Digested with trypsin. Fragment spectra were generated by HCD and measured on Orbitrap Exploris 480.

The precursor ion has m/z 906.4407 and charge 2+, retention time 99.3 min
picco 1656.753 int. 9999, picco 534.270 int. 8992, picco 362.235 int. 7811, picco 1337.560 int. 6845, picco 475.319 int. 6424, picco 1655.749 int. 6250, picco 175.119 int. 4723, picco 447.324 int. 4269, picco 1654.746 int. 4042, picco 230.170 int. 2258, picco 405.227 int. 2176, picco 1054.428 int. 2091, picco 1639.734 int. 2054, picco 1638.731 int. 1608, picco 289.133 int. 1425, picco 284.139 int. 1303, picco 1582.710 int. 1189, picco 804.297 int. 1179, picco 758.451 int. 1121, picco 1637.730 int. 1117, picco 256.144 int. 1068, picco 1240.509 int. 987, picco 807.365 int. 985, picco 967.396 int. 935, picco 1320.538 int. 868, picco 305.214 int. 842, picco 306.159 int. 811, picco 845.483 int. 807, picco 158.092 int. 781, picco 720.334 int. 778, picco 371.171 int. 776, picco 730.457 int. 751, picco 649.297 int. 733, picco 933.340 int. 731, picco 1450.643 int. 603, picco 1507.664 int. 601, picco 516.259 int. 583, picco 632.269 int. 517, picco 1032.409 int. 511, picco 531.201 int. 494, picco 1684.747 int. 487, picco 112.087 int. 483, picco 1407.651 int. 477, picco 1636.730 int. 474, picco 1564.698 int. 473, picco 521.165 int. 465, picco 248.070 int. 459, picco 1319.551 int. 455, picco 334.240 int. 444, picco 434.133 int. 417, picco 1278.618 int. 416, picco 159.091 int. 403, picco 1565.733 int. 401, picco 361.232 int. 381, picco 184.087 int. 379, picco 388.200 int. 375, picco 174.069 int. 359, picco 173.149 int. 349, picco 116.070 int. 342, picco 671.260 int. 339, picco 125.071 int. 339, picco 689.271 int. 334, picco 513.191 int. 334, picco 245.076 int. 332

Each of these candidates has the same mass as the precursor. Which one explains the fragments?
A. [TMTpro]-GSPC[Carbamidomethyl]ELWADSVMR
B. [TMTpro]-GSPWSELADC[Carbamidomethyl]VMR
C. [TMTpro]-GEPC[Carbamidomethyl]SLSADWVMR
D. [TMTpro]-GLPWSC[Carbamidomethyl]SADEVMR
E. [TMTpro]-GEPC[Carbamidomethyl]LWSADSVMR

Answer: D
The b and y ion matches total 7 for A, 7 for B, 7 for C, 18 for D and 7 for E.

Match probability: 0.99
Annotated peaks:
* 175.119 = y(1)
* 306.159 = y(2)
* 405.227 = y(3)
* 534.270 = y(4)
* 649.297 = y(5)
* 720.334 = y(6)
* 807.365 = y(7)
* 967.396 = y(8)
* 1054.428 = y(9)
* 1240.509 = y(10)
* 1337.560 = y(11)
* 1450.643 = y(12)
* 362.235 = b(1)
* 475.319 = b(2)
* 758.451 = b(4)
* 845.483 = b(5)
* 1278.618 = b(9)
* 1407.651 = b(10)
* 158.092 = y(1)-NH3
* 289.133 = y(2)-NH3
* 388.200 = y(3)-NH3
* 516.259 = y(4)-H2O
* 632.269 = y(5)-NH3
* 1319.551 = y(11)-H2O
* 1320.538 = y(11)-NH3
* 334.240 = a(1)
* 447.324 = a(2)
* 730.457 = a(4)
* 245.076 = int DE
* 248.070 = int SC[Carbamidomethyl]
* 256.144 = int PW-CO
* 284.139 = int PW
* 371.171 = int PWS
* 434.133 = int C[Carbamidomethyl]SAD
* 531.201 = int PWSC[Carbamidomethyl]
* 689.271 = int PWSC[Carbamidomethyl]SA
* 112.087 = immonium R-NH3
* 159.091 = immonium W
* 305.214 = tag ion